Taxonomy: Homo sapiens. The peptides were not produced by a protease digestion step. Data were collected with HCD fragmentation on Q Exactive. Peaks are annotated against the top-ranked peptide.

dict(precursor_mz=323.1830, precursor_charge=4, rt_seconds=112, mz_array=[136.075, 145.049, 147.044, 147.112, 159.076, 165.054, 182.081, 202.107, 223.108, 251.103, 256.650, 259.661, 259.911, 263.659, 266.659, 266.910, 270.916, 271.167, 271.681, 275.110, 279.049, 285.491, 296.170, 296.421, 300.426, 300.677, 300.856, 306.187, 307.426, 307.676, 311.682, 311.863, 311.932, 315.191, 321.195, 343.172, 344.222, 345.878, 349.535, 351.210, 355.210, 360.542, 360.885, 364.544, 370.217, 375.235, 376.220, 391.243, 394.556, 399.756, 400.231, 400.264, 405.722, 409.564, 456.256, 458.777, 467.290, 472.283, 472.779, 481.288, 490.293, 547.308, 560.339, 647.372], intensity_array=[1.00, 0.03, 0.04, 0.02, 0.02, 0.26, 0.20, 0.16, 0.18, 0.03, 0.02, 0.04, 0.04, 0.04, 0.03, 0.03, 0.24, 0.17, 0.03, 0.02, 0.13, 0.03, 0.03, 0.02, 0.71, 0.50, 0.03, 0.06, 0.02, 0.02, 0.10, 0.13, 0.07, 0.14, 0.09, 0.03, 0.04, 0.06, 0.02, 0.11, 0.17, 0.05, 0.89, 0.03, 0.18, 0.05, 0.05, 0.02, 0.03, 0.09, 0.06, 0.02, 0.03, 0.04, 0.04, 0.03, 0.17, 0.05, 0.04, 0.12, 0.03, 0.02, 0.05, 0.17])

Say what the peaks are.
- Y immonium, 136.075
- y1, 182.081
- b4^2, 271.681
- b7^3, 321.195
- b8^3, 370.217
- b6-NH3^2, 391.243
- b6^2, 399.756
- b7-H2O^2, 472.283
- b7-NH3^2, 472.779
- b7^2, 481.288

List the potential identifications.
RTRKQKYFY
Confidence: 0.95

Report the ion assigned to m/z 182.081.
m/z 182.081 represents y1, namely the last residue (Y), charge 1+.

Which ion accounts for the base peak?
m/z: 136.075 | Ion: Y immonium | Description: the immonium ion of tyrosine

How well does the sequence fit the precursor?
theoretical_mz=323.1833; error=-0.9 ppm.

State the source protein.
Dual specificity protein kinase CLK3 (CLK3, P49761), residues 400 to 408.